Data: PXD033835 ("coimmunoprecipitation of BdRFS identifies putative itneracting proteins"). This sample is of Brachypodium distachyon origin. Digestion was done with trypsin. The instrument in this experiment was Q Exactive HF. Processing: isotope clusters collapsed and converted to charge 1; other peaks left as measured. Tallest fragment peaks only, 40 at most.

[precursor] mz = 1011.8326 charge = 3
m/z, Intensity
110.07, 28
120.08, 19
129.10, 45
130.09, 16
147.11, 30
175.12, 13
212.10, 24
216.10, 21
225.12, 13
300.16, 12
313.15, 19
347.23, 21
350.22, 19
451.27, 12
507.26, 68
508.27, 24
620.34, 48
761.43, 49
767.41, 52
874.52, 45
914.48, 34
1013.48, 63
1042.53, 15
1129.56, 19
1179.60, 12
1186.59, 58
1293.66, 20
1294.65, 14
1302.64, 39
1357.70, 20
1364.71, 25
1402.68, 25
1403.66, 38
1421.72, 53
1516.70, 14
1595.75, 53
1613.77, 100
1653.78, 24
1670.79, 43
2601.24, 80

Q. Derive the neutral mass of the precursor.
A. 3032.476 Da, obtained as 3 × (m/z − 1.00728).

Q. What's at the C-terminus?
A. K, that is, lysine.

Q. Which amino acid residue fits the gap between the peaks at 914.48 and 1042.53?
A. Observed difference: 128.05. Matching residue: glutamine (Q). Residue mass: 128.06.

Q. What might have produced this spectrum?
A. LVHTGPGVLSM[Oxidation]ANAGPNTNGSQFFIC[Carbamidomethyl]TVK [99%]

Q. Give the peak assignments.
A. y_4 at 507.26, y_10 at 1186.59, b_15 at 1421.72, y_14-NH3 at 1595.75, y_6 at 767.41, b_8 at 761.43, y_5 at 620.34, b_9 at 874.52, y_1-H2O at 129.10, y_7 at 914.48, y_1 at 147.11, immonium H at 110.07, b_14 at 1364.71, internal-PN at 212.10, internal-NT at 216.10, y_3 at 347.23, b_13 at 1293.66, b_3 at 350.22, internal-PNT at 313.15, immonium F at 120.08, y_9 at 1129.56, y_1-NH3 at 130.09, y_8 at 1042.53, b_4 at 451.27

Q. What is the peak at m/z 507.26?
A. The ion y_4 gives the peak at m/z 507.26; it corresponds to the last 4 residues (CTVK), charge 1+.

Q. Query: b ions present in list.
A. b3, b4, b8, b9, b13, b14 and b15.